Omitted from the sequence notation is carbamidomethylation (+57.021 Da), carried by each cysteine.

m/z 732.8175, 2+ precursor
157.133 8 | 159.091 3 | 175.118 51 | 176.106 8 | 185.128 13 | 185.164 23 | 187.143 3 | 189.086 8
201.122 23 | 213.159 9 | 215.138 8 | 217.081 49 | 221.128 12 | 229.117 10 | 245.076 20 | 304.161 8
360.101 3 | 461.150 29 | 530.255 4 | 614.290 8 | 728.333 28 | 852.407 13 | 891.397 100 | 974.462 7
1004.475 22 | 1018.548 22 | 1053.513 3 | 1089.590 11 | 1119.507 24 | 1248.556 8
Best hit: TDEDIYNYFER, 99%
PTMs: none; Molecular formula: C65H89N15O24; Error: -0.0 ppm; Intensity explained: 73%; Bond coverage: 8 of 10; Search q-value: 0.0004; Neutral mass: 1463.620 Da
Marked peaks: y1 (175.118) | a2 (189.086) | internal DI-CO (201.122) | b2 (217.081) | internal DI (229.117) | internal DE (245.076) | y2 (304.161) | internal DED (360.101) | b4 (461.150) | y4 (614.290) | y5 (728.333) | y6 (891.397) | y7 (1004.475) | y8 (1119.507) | y9 (1248.556)

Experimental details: The sample: organism: Homo sapiens; material: dental calculus (ancient). Digest: trypsin. The instrument in this experiment was Q Exactive HF.